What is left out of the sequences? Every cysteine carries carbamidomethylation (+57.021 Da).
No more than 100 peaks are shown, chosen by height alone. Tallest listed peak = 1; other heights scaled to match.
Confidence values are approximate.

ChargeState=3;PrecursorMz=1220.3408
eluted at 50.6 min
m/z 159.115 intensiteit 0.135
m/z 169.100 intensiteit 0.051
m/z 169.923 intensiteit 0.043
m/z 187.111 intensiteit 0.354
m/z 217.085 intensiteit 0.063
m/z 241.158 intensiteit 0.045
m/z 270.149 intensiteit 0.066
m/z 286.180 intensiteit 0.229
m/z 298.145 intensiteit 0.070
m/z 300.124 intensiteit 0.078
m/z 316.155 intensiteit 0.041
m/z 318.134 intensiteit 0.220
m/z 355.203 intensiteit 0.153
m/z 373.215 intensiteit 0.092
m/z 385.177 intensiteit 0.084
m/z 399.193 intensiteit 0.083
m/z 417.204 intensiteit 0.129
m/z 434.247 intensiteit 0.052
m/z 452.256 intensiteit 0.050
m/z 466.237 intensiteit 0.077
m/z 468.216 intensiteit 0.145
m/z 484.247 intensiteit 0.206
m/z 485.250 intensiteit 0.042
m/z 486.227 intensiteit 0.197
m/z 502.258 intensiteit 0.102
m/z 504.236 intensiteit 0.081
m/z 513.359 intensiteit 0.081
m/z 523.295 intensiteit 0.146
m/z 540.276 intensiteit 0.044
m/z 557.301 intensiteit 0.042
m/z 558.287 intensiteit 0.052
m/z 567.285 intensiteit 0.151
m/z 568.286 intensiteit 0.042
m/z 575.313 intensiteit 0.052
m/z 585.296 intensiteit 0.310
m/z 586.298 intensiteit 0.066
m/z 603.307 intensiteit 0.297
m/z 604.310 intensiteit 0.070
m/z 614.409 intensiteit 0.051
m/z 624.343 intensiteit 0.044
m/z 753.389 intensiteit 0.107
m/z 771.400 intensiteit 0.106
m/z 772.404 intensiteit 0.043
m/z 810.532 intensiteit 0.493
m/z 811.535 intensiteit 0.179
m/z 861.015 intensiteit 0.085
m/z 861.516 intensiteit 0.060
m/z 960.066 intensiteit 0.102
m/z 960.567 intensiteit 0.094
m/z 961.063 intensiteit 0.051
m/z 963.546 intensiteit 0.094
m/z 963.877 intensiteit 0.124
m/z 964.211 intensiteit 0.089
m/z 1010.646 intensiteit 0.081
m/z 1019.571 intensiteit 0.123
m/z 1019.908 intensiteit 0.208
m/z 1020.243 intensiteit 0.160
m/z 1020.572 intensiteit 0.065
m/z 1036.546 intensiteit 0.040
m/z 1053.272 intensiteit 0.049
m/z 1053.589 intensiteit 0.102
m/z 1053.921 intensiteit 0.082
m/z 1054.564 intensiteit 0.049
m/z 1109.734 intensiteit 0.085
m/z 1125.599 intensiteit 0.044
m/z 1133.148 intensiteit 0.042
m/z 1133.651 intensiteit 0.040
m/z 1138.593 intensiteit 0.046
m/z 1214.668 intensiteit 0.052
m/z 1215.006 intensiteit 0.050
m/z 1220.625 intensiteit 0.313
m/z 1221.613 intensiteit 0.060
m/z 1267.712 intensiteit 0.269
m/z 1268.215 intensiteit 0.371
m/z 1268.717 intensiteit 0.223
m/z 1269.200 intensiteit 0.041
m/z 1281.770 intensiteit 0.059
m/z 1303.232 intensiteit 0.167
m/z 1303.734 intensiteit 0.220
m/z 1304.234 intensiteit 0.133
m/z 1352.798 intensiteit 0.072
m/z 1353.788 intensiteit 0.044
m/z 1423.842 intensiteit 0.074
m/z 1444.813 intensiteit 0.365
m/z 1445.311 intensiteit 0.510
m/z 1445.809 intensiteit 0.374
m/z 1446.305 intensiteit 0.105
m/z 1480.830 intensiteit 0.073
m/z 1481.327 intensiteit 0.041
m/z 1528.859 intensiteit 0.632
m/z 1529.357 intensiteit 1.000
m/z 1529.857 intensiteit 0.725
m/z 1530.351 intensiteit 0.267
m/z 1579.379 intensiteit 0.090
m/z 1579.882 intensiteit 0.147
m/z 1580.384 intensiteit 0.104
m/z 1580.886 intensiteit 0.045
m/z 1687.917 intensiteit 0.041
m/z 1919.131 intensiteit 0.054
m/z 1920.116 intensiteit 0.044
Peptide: SVVSETPAPSVAPTASASTPTPTVAAGDVTVPVTPIRK, probability 99%
Molecular formula: C160H268N42O55; Intensity explained: 77%; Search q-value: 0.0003; Measured neutral mass: 3658.001 Da; Order taken from the database: S1-V2, P7-A8, P9-V11, P13-A15, S16-T19, P20-T21, P22-V24, G27-V29, T30-V31, P32-V33, P35-K38
What each peak is: 159.12 is a2, 169.10 is b2-H2O, 187.11 is b2, 217.09 is SE internal, 270.15 is TPA internal, 286.18 is b3, 298.15 is VSE-H2O internal, 300.12 is SET-H2O internal, 316.16 is VSE internal, 318.13 is SET internal, 355.20 is b4-H2O, 373.22 is b4, 399.19 is ETPA internal, 417.20 is VSET internal, 452.26 is PAPSV internal, 484.25 is b5-H2O, 485.25 is b5-H2O+i, 502.26 is b5, 513.36 is y4, 523.30 is PAPSVA internal, 575.31 is a6, 585.30 is b6-H2O, 586.30 is b6-H2O+i, 603.31 is b6, 604.31 is b6+i, 614.41 is y5, 753.39 is b8-H2O, 771.40 is b8, 772.40 is b8+i, 810.53 is y7, 811.54 is y7+i, 861.02 is y17^2, 861.52 is y17^2+i, 960.07 is y19^2, 960.57 is y19^2+i, 961.06 is y19^2+2i, 1010.65 is y9, 1036.55 is b11-H2O, 1054.56 is b11, 1125.60 is b12, 1133.15 is y23^2, 1133.65 is y23^2+i, 1267.71 is y26^2, 1268.22 is y26^2+i, 1268.72 is y26^2+2i, 1281.77 is y12, 1303.23 is y27^2, 1303.73 is y27^2+i, 1304.23 is y27^2+2i, 1423.84 is y14, 1444.81 is y30^2, 1445.31 is y30^2+i, 1445.81 is y30^2+2i, 1446.31 is y30^2+3i, 1528.86 is y32^2, 1529.36 is y32^2+i, 1529.86 is y32^2+2i, 1530.35 is y32^2+3i, 1579.38 is y33^2, 1579.88 is y33^2+i, 1580.38 is y33^2+2i, 1580.89 is y33^2+3i, 1919.13 is y19

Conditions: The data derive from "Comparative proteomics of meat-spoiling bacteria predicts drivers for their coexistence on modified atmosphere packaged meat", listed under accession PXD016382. Conditions of this sample: material: bacterial cells; medium: meat simulation medium; time: exponential growth phase. The enzyme used for digestion was trypsin. Instrument: Q Exactive HF-X, HCD.